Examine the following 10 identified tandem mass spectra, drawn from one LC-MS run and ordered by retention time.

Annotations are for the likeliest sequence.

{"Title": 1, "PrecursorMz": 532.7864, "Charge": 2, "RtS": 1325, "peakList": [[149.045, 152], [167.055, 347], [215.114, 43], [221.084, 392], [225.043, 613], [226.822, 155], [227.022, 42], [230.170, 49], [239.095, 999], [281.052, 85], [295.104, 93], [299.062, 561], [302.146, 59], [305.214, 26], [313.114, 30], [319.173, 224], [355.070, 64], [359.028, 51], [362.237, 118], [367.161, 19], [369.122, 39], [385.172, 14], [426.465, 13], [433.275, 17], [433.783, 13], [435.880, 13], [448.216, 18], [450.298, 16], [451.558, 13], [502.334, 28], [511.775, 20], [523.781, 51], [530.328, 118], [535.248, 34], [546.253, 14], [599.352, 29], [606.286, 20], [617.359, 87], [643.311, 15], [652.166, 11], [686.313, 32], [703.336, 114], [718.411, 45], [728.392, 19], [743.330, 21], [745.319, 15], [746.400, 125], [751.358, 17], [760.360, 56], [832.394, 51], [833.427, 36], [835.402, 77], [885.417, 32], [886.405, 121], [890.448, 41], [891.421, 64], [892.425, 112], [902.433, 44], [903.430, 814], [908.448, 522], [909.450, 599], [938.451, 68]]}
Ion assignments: 215.114 is y2-NH3, 302.146 is y3-NH3, 305.214 is cleaved tag, 319.173 is y3, 362.237 is b1, 448.216 is y4, 502.334 is a3, 523.781 is parent-H2O++, 530.328 is b3, 535.248 is y5, 599.352 is b4-H2O, 606.286 is y6, 617.359 is b4, 686.313 is y7-NH3, 703.336 is y7, 718.411 is a5, 728.392 is b5-H2O, 746.400 is b5, 833.427 is b6, 890.448 is b7
Suggested sequence: [+304.2071]-GPASESGR (99%)

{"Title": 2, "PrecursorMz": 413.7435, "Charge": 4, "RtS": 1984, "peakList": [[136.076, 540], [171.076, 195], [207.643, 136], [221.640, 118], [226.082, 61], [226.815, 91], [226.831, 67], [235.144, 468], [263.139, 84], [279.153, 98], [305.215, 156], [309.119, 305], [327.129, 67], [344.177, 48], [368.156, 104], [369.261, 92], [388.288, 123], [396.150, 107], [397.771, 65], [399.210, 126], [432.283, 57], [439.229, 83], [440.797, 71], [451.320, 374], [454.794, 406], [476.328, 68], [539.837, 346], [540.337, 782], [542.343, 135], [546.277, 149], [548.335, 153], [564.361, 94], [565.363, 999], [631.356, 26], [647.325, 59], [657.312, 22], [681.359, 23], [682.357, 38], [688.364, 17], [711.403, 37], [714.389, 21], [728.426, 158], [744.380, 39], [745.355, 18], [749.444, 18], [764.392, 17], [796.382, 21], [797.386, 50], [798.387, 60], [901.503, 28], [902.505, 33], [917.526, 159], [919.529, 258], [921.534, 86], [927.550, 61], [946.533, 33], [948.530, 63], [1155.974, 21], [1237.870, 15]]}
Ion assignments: 305.215 is cleaved tag, 369.261 is b1++, 397.771 is b2++, 399.210 is y3, 454.794 is b3++, 546.277 is y4, 647.325 is y5, 744.380 is y6
Suggested sequence: [+304.2071]-K[+304.2071]GNPTFHSR (90%)

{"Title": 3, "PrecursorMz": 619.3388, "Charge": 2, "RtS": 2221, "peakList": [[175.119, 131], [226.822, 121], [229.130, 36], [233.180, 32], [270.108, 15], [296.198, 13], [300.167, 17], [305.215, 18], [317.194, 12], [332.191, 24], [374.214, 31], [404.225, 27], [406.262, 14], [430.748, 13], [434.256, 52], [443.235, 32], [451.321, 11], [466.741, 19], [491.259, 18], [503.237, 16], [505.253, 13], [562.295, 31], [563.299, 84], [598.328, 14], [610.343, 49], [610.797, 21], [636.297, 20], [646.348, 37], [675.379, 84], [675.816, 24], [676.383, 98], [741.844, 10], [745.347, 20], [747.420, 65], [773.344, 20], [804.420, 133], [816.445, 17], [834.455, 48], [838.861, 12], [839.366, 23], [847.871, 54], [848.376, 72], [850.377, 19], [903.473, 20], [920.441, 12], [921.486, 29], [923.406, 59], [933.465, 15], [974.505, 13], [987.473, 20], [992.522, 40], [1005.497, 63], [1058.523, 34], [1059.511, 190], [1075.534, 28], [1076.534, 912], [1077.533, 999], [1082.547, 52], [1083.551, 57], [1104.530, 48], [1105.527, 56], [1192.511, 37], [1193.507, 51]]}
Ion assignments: 175.119 is y1, 229.130 is y2-NH3, 300.167 is y3-NH3, 305.215 is cleaved tag, 317.194 is y3, 404.225 is y4, 406.262 is a1, 434.256 is b1, 491.259 is y5, 562.295 is y6, 563.299 is b2, 675.379 is y7, 676.383 is b3, 747.420 is b4, 804.420 is y8, 816.445 is b5-H2O, 834.455 is b5, 903.473 is b6-H2O, 921.486 is b6, 974.505 is b7-H2O, 992.522 is b7
Suggested sequence: [+304.2071]-EELASSAAR (99%)
Likely also present: [+304.2071]-SRDPGDSAEMMQAR (3+, m/z 618.96): 374.214 is y3, 505.253 is y4, 636.297 is y5, 923.406 is y8, 1192.511 is y11

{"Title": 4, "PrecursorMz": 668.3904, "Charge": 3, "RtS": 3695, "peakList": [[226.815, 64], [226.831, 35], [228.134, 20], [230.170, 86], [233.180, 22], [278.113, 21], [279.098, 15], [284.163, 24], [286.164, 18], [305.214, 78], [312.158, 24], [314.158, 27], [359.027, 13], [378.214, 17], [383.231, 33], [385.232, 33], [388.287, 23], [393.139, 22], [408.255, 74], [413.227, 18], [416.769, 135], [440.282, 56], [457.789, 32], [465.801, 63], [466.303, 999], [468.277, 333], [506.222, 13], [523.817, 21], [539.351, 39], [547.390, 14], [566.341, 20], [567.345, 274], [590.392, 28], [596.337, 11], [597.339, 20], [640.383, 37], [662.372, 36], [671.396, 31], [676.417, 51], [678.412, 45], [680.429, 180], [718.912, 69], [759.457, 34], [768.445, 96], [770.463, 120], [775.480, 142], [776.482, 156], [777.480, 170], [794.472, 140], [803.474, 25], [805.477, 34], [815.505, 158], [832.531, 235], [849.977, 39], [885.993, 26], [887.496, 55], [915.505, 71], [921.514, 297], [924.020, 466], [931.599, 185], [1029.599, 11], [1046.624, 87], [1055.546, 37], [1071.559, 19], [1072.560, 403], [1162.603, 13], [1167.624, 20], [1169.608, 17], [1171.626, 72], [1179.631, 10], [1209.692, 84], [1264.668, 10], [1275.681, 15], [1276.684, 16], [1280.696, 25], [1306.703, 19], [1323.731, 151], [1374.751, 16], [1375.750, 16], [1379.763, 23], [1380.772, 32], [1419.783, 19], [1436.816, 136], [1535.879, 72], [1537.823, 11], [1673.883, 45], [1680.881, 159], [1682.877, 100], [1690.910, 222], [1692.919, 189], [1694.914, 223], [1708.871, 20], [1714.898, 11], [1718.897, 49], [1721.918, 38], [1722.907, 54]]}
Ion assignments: 228.134 is int. LN, 278.113 is int. NY, 279.098 is int. YD, 305.214 is cleaved tag, 393.139 is int. NYD, 408.255 is y4-NH3++, 416.769 is y4++, 440.282 is a1, 457.789 is y5-NH3++, 466.303 is y5++, 468.277 is b1, 506.222 is int. LNYD, 523.817 is y6++, 539.351 is a2, 567.345 is b2, 590.392 is y2-NH3, 596.337 is y7-H2O++, 662.372 is y8++, 680.429 is b3, 718.912 is y9++, 768.445 is y10++, 794.472 is b4, 815.505 is y4-NH3, 832.531 is y4, 931.599 is y5, 1029.599 is y6-NH3, 1046.624 is y6, 1072.560 is b6, 1171.626 is b7, 1209.692 is y7, 1306.703 is y8-NH3, 1323.731 is y8, 1419.783 is y9-NH3, 1436.816 is y9, 1535.879 is y10
Suggested sequence: [+304.2071]-YVLNYDVPQK[+304.2071]R (99%)

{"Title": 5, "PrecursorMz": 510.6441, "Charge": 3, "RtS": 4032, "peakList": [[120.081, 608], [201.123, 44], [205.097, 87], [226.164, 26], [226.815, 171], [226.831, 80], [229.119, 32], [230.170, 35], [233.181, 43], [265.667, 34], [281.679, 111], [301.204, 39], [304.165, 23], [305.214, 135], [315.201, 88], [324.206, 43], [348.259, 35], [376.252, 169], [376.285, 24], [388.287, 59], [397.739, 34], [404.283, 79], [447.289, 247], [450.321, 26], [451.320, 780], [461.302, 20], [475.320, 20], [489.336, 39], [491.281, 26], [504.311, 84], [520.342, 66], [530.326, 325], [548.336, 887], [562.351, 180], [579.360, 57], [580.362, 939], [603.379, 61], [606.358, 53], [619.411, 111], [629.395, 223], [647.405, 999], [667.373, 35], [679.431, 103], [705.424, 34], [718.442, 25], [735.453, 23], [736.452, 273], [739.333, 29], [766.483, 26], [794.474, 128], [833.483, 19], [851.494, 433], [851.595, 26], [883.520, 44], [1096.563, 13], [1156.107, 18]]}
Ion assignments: 120.081 is imm F, 201.123 is int. TV, 205.097 is int. FG, 226.164 is y1++, 229.119 is int. VE, 281.679 is y2-H2O++, 304.165 is int. VFG, 305.214 is cleaved tag, 348.259 is a1, 376.252 is b1, 447.289 is b2, 451.320 is y1, 520.342 is a3, 530.326 is b3-H2O, 548.336 is b3, 562.351 is y2-H2O, 580.362 is y2, 619.411 is a4, 629.395 is b4-H2O, 647.405 is b4, 679.431 is y3, 718.442 is y4-H2O, 736.452 is y4, 766.483 is a5, 794.474 is b5, 833.483 is b6-H2O, 851.494 is b6, 883.520 is y5
Suggested sequence: [+304.2071]-AATVFGVEK[+304.2071] (99%)

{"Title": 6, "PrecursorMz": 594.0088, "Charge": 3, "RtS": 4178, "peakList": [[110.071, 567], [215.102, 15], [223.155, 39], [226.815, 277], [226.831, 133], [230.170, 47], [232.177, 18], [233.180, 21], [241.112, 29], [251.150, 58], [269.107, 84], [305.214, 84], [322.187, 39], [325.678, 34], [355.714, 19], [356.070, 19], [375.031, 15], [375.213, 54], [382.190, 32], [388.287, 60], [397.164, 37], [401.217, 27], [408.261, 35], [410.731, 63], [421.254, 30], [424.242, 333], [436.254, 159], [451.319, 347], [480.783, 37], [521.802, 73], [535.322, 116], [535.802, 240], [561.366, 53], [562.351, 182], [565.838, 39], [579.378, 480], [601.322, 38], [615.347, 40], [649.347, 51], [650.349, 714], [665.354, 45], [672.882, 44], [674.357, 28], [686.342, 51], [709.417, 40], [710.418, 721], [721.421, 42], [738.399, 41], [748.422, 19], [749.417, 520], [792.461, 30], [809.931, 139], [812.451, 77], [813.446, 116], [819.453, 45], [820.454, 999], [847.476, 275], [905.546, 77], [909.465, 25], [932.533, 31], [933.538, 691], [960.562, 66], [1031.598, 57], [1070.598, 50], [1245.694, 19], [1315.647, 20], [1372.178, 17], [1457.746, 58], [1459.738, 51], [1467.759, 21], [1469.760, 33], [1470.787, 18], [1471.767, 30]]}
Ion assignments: 110.071 is imm H, 215.102 is int. VD, 223.155 is int. LH-CO, 241.112 is int. HM-CO, 251.150 is int. LH, 269.107 is int. HM, 305.214 is cleaved tag, 322.187 is int. ALH, 355.714 is y3++, 382.190 is int. LHM, 397.164 is int. HMQ, 408.261 is a1, 421.254 is int. VALH, 424.242 is y4++, 436.254 is b1, 451.319 is y1, 480.783 is y5++, 535.322 is b2, 535.802 is b7++, 561.366 is y2-H2O, 562.351 is y2-NH3, 565.838 is y7++, 579.378 is y2, 601.322 is b8++, 650.349 is b3, 665.354 is b9++, 672.882 is y9++, 710.418 is y3, 721.421 is a4, 749.417 is b4, 792.461 is a5, 820.454 is b5, 847.476 is y4, 905.546 is a6, 933.538 is b6, 960.562 is y5, 1031.598 is y6, 1070.598 is b7, 1245.694 is y8
Suggested sequence: [+304.2071]-MVDVALHMQK[+304.2071] (99%)

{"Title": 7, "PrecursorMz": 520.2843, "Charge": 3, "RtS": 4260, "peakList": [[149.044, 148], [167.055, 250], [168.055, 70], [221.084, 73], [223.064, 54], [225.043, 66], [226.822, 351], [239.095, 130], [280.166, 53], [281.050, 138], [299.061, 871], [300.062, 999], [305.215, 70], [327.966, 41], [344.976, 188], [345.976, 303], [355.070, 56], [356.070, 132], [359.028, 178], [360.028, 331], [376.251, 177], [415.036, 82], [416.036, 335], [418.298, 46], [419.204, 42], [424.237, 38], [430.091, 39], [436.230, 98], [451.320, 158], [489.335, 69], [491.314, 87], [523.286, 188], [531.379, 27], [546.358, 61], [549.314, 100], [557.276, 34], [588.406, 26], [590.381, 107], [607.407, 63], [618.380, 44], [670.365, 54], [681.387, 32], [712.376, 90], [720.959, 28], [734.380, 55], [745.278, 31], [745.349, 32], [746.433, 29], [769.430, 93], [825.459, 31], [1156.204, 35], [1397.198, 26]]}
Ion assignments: 305.215 is cleaved tag, 376.251 is b1, 419.204 is y4-NH3, 436.230 is y4, 523.286 is b2, 549.314 is y5, 712.376 is y6, 734.380 is b4, 825.459 is y7
Suggested sequence: [+304.2071]-AM[+15.9949]PNLYIGFGR (90%)

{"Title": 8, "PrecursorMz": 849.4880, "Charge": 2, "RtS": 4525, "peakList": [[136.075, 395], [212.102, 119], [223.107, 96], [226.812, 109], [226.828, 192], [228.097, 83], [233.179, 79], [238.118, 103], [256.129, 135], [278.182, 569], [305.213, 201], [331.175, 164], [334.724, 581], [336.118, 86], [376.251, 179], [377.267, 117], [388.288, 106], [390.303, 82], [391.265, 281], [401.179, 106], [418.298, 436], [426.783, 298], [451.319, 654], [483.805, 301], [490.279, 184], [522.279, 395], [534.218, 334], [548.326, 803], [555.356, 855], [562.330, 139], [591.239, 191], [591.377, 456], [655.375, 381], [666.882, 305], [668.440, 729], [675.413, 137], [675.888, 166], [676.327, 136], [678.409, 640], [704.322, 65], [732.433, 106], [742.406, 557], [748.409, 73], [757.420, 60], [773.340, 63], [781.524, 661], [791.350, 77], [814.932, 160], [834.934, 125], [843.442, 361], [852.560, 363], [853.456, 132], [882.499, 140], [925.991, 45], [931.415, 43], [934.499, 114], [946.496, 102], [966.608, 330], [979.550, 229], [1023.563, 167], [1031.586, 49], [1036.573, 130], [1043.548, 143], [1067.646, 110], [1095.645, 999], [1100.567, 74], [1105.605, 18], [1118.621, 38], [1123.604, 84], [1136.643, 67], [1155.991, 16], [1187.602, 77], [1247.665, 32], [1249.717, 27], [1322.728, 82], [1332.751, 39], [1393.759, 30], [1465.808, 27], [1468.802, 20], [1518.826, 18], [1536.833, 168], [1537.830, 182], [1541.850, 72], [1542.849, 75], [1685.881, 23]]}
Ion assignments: 305.213 is cleaved tag, 376.251 is b1, 451.319 is y1, 562.330 is b2, 675.413 is b3, 732.433 is b4, 853.456 is y5, 1023.563 is y7, 1031.586 is b7, 1118.621 is b8, 1136.643 is y8, 1247.665 is b9, 1322.728 is y9
Suggested sequence: [+304.2071]-AWLGLGESEK[+304.2071] (90%)
Likely also present: [+304.2071]-LHLIANEPGTYDGISASYSGPGFSGM[+15.9949]K[+304.2071] (4+, m/z 849.19): 555.356 is b2, 655.375 is y3, 668.440 is b3, 742.406 is y4, 781.524 is b4, 852.560 is b5, 946.496 is y6, 966.608 is b6, 1043.548 is y7, 1095.645 is b7, 1100.567 is y8, 1187.602 is y9, 1249.717 is b9, 1685.881 is b13

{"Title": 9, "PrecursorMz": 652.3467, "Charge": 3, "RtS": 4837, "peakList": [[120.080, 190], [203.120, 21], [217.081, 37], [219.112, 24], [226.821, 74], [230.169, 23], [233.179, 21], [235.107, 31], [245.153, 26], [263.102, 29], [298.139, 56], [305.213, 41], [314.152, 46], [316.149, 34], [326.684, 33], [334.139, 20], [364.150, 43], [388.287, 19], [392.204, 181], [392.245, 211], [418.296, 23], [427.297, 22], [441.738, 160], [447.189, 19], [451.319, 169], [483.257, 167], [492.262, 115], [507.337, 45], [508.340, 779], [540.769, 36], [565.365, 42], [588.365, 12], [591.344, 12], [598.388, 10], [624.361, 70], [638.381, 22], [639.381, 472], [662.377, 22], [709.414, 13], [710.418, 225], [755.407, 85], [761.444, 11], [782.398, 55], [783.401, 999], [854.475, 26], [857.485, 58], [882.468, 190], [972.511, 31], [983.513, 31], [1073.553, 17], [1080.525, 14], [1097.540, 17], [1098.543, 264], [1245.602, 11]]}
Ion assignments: 120.080 is imm F, 217.081 is int. TD, 219.112 is int. FA, 235.107 is int. DF-CO, 263.102 is int. DF, 298.139 is int. VTD-H2O, 305.213 is cleaved tag, 316.149 is int. VTD, 334.139 is int. DFA, 364.150 is int. TDF, 392.245 is b1, 447.189 is int. MVTD, 451.319 is y1, 508.340 is y2, 624.361 is a3, 639.381 is y3, 710.418 is y4, 755.407 is a4, 782.398 is y11++, 783.401 is b4, 854.475 is a5, 857.485 is y5, 882.468 is b5, 972.511 is y6, 983.513 is b6, 1073.553 is y7, 1080.525 is b7-H2O, 1098.543 is b7, 1245.602 is b8
Suggested sequence: [+304.2071]-SPYMVTDFAMGK[+304.2071] (99%)

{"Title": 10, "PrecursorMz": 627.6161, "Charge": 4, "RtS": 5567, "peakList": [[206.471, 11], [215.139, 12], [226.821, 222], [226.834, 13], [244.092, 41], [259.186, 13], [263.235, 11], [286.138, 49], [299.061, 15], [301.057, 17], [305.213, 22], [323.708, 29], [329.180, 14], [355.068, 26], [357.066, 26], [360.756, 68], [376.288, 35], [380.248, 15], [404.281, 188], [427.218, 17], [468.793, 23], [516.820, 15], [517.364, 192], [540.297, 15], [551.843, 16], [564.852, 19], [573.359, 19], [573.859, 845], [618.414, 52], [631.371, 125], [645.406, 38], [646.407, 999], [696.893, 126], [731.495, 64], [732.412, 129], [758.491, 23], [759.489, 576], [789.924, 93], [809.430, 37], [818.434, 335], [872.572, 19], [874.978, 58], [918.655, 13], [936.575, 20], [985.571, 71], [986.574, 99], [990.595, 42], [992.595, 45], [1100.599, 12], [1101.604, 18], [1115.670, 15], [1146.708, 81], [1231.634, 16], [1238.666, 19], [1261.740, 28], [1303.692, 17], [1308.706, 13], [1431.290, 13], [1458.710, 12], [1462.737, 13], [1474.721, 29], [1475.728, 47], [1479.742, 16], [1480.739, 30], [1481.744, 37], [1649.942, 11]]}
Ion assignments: 215.139 is int. LT, 244.092 is int. GDA, 286.138 is int. IGD, 305.213 is cleaved tag, 360.756 is y3++, 376.288 is a1, 404.281 is b1, 427.218 is int. DPLT, 468.793 is y5++, 516.820 is y6-NH3++, 517.364 is b2, 540.297 is int. PLTDL, 564.852 is y7-H2O++, 573.859 is y7++, 618.414 is a3, 631.371 is y8++, 646.407 is b3, 696.893 is y9++, 731.495 is a4, 732.412 is y10++, 759.489 is b4, 789.924 is y11++, 809.430 is y12-H2O++, 818.434 is y12++, 872.572 is b5, 874.978 is y13++, 936.575 is y5, 1146.708 is y7, 1261.740 is y8
Suggested sequence: [+304.2071]-VIEIIGDAMDPLTDLK[+304.2071]R (99%)

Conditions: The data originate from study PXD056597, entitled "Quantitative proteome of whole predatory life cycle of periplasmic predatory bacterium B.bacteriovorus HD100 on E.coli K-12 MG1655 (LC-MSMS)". Taxon: Bdellovibrio bacteriovorus HD100. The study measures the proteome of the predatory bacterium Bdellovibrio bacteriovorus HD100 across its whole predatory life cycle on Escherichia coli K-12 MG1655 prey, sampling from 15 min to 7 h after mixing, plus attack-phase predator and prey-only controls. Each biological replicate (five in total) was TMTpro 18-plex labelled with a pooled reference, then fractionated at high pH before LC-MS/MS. Sample details: strain: HD100 and K-12 MG1655; material: cell pellet; genotype: wild type; medium: Ca/HEPES buffer. The digest was prepared with trypsin. Spectra were acquired on Orbitrap Fusion Lumos.